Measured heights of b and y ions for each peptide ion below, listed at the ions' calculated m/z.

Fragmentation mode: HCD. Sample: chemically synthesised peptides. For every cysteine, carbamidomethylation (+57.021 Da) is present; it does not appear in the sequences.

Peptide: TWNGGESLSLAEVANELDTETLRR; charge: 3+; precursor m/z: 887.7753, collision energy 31
175.1190 10 y1+
288.1343 42 b2+
388.2247 5 y6++
402.1772 3 b3+
459.1987 2 b4+
545.3518 4 y4+
623.8229 2 y10++
659.3415 5 y11++
674.3944 1 y5+
708.8757 6 y12++
773.3970 7 y13++
775.4421 22 y6+
808.9156 13 y14++
865.4576 12 y15++
908.9736 34 y16++
965.5156 14 y17++
1003.5531 3 y8+
1009.0317 37 y18++
1073.5530 9 y19++
1102.0637 17 y20++
1130.5745 46 y21++
1187.5958 100 y22++
1246.6385 1 y10+
1280.6355 1 y23++
1317.6757 1 y11+
1416.7441 1 y12+

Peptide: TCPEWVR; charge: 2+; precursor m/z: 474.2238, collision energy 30
175.1190 5 y1+
262.0856 16 b2+
274.1874 1 y2+
343.6847 14 y5++
423.7000 3 y6++
460.2667 9 y3+
589.3093 5 y4+
686.3621 100 y5+
846.3927 1 y6+

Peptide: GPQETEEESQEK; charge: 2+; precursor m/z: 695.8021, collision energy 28
147.1128 16 y1+
155.0815 27 b2+
276.1554 15 y2+
283.1401 32 b3+
412.1827 41 b4+
491.2460 33 y4+
513.2303 18 b5+
618.7650 14 y10++
620.2886 37 y5+
667.2913 50 y11++
749.3312 47 y6+
878.3738 67 y7+
979.4214 100 y8+
1108.4641 90 y9+
1236.5226 33 y10+

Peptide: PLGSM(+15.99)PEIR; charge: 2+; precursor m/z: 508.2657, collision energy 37
175.1190 100 y1+
211.1441 43 b2+
268.1656 14 b3+
288.2030 67 y2+
514.2984 66 y4+
661.3338 18 y5+
748.3658 22 y6+
805.3873 93 y7+
918.4713 54 y8+